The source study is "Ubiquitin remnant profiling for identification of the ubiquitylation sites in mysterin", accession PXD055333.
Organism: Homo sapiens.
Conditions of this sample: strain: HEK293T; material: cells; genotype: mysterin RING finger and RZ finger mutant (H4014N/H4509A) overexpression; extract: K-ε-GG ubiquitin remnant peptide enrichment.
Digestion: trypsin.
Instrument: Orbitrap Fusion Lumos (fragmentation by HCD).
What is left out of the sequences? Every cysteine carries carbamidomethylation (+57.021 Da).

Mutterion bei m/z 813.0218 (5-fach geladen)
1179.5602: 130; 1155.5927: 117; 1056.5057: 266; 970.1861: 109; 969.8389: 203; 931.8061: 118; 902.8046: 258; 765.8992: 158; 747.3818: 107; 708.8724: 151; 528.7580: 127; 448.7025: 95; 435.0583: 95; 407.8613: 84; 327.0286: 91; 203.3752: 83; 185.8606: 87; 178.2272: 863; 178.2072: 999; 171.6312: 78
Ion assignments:
mz,ion
528.7580,b9++
747.3818,y5
765.8992,y12++
902.8046,y22+++
931.8061,y23+++
1056.5057,b9
1155.5927,b10
Top candidate: NNWEKEIAAVISPELEHLDKTLPTMNNLISQDK[+114.0429]R
How sure: tentative, 40%
Other candidates: NNWEKEIAAVISPELEHLDK[+114.0429]TLPTMNNLISQDKR (doubtful, 20%)
Observed mass: 4060.073 Da